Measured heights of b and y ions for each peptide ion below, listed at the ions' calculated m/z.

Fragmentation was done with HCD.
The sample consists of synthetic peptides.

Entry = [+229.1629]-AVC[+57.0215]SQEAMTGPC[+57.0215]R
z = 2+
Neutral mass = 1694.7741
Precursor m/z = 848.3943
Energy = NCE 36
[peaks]
#1 175.119,370 y1
#2 301.207,999 b1
#3 400.276,589 b2
#4 432.202,100 y3
#5 489.224,300 y4
#6 560.306,290 b3
#7 590.271,200 y5
#8 647.338,180 b4
#9 721.312,130 y6
#10 775.397,260 b5
#11 792.349,519 y7
#12 904.440,509 b6
#13 921.392,200 y8
#14 975.477,549 b7
#15 1049.450,140 y9
#16 1106.517,330 b8
#17 1136.482,320 y10
#18 1207.565,210 b9
#19 1264.586,140 b10
#20 1296.513,629 y11
#21 1395.581,450 y12

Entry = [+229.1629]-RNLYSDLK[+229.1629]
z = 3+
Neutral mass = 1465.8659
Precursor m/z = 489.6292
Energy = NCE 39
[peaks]
#1 193.639,80 b1++
#2 250.661,180 b2++
#3 307.203,100 b3++
#4 376.276,509 y1
#5 386.271,40 b1
#6 388.734,90 b4++
#7 432.250,60 b5++
#8 484.287,120 y6++
#9 489.360,639 y2
#10 489.764,999 b6++
#11 500.314,20 b2
#12 546.306,40 b7++
#13 604.387,200 y3
#14 613.398,40 b3
#15 691.419,350 y4
#16 776.462,30 b4
#17 854.482,50 y5
#18 863.494,10 b5
#19 967.566,20 y6
#20 978.521,130 b6

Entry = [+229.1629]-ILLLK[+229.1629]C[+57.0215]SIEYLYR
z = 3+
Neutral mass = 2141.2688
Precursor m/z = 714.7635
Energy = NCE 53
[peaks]
#1 175.119,789 y1
#2 338.182,130 y2
#3 343.254,999 b1
#4 451.266,60 y3
#5 456.338,829 b2
#6 520.386,180 b5++
#7 569.422,519 b3
#8 600.401,110 b6++
#9 614.330,230 y4
#10 643.917,110 b7++
#11 682.506,150 b4
#12 743.372,40 y5
#13 764.980,20 b9++
#14 856.456,20 y6
#15 943.488,40 y7
#16 1103.519,30 y8

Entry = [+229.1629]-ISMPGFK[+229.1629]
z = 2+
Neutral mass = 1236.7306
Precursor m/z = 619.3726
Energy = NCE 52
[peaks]
#1 343.254,999 b1
#2 376.276,390 y1
#3 430.286,989 b2
#4 448.249,40 y6++
#5 523.344,110 y2
#6 561.327,100 b3
#7 580.366,130 y3
#8 658.380,10 b4
#9 677.418,230 y4
#10 715.401,20 b5
#11 808.459,20 y5

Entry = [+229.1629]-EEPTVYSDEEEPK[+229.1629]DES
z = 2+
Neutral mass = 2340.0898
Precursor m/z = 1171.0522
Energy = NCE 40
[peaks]
#1 359.213,839 b1
#2 488.255,999 b2
#3 585.308,120 b3
#4 686.356,400 b4
#5 707.377,80 y4
#6 785.424,330 b5
#7 804.430,969 y5
#8 933.473,110 y6
#9 948.488,120 b6
#10 1054.010,30 b14++
#11 1062.515,50 y7
#12 1150.547,110 b8
#13 1191.558,60 y8
#14 1279.589,30 b9
#15 1306.585,20 y9
#16 1408.632,30 b10
#17 1556.680,40 y11

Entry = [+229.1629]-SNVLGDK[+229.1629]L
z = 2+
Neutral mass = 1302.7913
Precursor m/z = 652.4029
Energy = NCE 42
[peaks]
#1 317.202,420 b1
#2 431.245,889 b2
#3 489.360,999 y2
#4 530.314,699 b3
#5 586.856,50 b7++
#6 604.387,90 y3
#7 643.398,400 b4
#8 661.408,450 y4
#9 700.419,100 b5
#10 774.492,240 y5
#11 815.446,460 b6
#12 873.561,60 y6
#13 987.604,80 y7

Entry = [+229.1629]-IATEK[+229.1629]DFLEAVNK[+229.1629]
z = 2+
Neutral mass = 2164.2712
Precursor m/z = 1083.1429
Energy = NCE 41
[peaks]
#1 343.254,739 b1
#2 376.276,929 y1
#3 414.291,839 b2
#4 490.319,829 y2
#5 515.339,250 b3
#6 589.387,270 y3
#7 644.382,250 b4
#8 660.424,549 y4
#9 753.434,220 b9++
#10 876.501,160 y11++
#11 1001.640,200 b5
#12 1049.619,250 y7
#13 1116.667,999 b6
#14 1164.646,290 y8
#15 1263.735,250 b7
#16 1505.862,619 b9
#17 1576.899,190 b10

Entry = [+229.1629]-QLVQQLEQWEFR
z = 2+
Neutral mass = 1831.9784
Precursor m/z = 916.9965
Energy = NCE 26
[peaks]
#1 175.119,320 y1
#2 322.187,999 y2
#3 358.229,869 b1
#4 451.230,170 y3
#5 471.313,729 b2
#6 570.381,999 b3
#7 637.309,210 y4
#8 698.440,430 b4
#9 765.368,559 y5
#10 826.498,350 b5
#11 894.410,320 y6
#12 939.582,350 b6
#13 1007.495,270 y7
#14 1068.625,599 b7
#15 1135.553,280 y8
#16 1196.684,330 b8
#17 1263.612,689 y9
#18 1362.680,500 y10
#19 1382.763,170 b9
#20 1475.764,519 y11
#21 1511.806,509 b10
#22 1658.874,140 b11

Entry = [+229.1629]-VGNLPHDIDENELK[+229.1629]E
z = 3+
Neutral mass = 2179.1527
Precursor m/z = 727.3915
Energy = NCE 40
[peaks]
#1 148.060,40 y1
#2 329.239,90 b1
#3 386.260,80 b2
#4 424.253,170 b6++
#5 481.766,509 b7++
#6 500.303,829 b3
#7 505.318,230 y2
#8 538.309,40 b8++
#9 595.822,120 b9++
#10 613.387,999 b4
#11 618.402,150 y3
#12 660.343,50 b10++
#13 710.440,40 b5
#14 717.365,20 b11++
#15 747.445,80 y4
#16 861.488,100 y5
#17 962.526,30 b7
#18 990.531,70 y6
#19 1105.557,70 y7
#20 1218.641,30 y8
#21 1333.668,30 y9

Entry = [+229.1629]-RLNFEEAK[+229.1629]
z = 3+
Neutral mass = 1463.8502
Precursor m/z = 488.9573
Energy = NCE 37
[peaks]
#1 193.639,160 b1++
#2 224.160,60 y2++
#3 250.181,40 b2++
#4 307.203,160 b3++
#5 376.276,709 y1
#6 380.737,30 b4++
#7 386.271,100 b1
#8 445.258,490 b5++
#9 447.313,999 y2
#10 509.780,509 b6++
#11 545.298,210 b7++
#12 576.355,869 y3
#13 613.398,70 b3
#14 705.398,350 y4
#15 760.467,60 b4
#16 852.466,110 y5
#17 889.509,140 b5
#18 966.509,60 y6
#19 1018.552,220 b6
#20 1079.593,50 y7
#21 1089.589,70 b7